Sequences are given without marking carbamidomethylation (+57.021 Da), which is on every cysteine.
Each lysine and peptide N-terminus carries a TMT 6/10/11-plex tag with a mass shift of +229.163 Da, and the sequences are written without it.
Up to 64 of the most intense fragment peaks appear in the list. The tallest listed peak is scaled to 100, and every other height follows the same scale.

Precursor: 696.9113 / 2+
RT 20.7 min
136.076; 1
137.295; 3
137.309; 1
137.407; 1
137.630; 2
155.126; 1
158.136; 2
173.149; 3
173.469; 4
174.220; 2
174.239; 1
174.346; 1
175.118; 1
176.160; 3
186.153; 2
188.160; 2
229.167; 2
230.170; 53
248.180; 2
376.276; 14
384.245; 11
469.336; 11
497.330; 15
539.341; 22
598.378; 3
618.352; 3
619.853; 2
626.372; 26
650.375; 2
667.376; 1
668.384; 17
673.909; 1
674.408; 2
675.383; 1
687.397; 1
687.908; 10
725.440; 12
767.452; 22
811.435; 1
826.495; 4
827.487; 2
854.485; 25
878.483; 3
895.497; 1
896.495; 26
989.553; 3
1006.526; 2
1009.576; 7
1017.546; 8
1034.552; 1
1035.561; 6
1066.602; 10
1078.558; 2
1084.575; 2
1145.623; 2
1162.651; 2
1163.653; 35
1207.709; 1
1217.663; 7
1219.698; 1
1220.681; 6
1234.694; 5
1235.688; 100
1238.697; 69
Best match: PGIEVEYK (firm)
Modified residues: only the fixed ones; Formula: C59[13C]8H107N11[15N]2O18; Calculated mass: 1391.8066 Da; Backbone bonds with an ion: 7 of 7; Order not fixed by the main ion series: none
Assigned peaks: Y immonium (136.076), cleaved tag (230.170), y1 (376.276), b2 (384.245), a3 (469.336), b3 (497.330), y2 (539.341), a4 (598.378), b4 (626.372), y3-H2O (650.375), y3 (668.384), precursor-H2O 2+ (687.908), b5 (725.440), y4 (767.452), b6 (854.485), y5-H2O (878.483), y5 (896.495), a7 (989.553), y6 (1009.576), b7 (1017.546), y7 (1066.602)

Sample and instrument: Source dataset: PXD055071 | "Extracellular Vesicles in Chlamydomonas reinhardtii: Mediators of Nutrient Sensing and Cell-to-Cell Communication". The sample comes from Chlamydomonas reinhardtii. Conditions of this sample: material: extracellular vesicles from culture medium. The digesting enzyme was trypsin. The instrument was Orbitrap Fusion, and the fragmentation method was HCD.